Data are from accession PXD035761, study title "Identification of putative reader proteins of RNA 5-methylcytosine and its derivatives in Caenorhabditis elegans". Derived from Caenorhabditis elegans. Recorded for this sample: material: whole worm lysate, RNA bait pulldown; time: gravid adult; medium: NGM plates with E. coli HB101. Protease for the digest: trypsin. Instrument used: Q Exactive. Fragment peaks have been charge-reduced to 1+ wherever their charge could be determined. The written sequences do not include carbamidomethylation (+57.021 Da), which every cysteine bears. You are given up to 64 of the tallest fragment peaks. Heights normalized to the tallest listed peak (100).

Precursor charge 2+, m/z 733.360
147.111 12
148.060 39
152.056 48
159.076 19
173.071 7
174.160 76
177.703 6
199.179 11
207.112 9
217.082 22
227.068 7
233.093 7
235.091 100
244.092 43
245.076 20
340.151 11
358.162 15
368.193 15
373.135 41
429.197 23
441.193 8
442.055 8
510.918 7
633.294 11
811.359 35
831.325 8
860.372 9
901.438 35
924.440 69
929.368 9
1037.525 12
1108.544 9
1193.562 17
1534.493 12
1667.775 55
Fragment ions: 811.36 y6 | 924.44 y7 | 1037.53 y8 | 245.08 b2 | 358.16 b3 | 429.20 b4 | 227.07 b2-H2O | 340.15 b3-H2O | 217.08 a2
Ranking: {"EDLAIIYEQSER": "90%"}
Molecular formula: C63H100N16O24; Monoisotopic mass: 1464.7096 Da; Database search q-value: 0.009; Protein match: MYOsin heavy chain structural genes (myo-5, Q21000); Organism: Caenorhabditis elegans; Precursor neutral mass: 1464.705 Da